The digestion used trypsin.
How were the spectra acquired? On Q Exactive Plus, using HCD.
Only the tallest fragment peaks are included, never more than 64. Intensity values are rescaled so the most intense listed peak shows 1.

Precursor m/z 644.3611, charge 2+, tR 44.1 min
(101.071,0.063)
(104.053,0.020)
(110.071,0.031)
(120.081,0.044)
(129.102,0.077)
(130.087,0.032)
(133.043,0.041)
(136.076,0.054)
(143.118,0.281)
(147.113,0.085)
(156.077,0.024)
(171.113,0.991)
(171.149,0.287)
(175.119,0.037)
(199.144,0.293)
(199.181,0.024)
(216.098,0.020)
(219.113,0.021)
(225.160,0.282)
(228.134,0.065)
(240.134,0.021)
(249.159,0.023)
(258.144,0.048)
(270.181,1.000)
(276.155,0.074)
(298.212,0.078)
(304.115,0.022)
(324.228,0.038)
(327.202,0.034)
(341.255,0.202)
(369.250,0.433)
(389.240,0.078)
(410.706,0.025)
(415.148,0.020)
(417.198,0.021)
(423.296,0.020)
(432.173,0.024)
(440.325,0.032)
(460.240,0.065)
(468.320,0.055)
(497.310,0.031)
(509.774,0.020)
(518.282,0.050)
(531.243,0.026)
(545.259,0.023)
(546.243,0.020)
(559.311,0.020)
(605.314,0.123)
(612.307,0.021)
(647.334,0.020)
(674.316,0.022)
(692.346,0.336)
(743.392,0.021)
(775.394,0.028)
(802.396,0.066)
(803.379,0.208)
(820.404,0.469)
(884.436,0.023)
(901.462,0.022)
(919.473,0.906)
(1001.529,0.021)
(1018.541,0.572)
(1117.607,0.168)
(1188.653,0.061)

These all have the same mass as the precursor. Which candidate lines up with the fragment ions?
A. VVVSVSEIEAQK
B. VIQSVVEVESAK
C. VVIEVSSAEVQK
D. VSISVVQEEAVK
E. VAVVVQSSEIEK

E: VAVVVQSSEIEK.

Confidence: very high, 99%
Matched peaks: 101.071 -> immonium Q, 129.102 -> y1-H2O, 130.087 -> y1-NH3, 143.118 -> a2, 147.113 -> y1, 171.113 -> b2, 171.149 -> internal VV-CO, 199.144 -> internal VV, 216.098 -> internal QS, 228.134 -> internal VQ, 258.144 -> y2-H2O, 270.181 -> b3, 276.155 -> y2, 298.212 -> internal VVV, 304.115 -> internal SSE, 327.202 -> internal VVQ, 341.255 -> a4, 369.250 -> b4, 389.240 -> y3, 410.706 -> y7++, 417.198 -> internal SSEI, 432.173 -> internal QSSE, 440.325 -> a5, 460.240 -> y8++, 468.320 -> b5, 509.774 -> y9++, 518.282 -> y4, 559.311 -> y10++, 605.314 -> y5, 692.346 -> y6, 802.396 -> y7-H2O, 803.379 -> y7-NH3, 820.404 -> y7, 901.462 -> y8-H2O, 919.473 -> y8, 1018.541 -> y9, 1117.607 -> y10, 1188.653 -> y11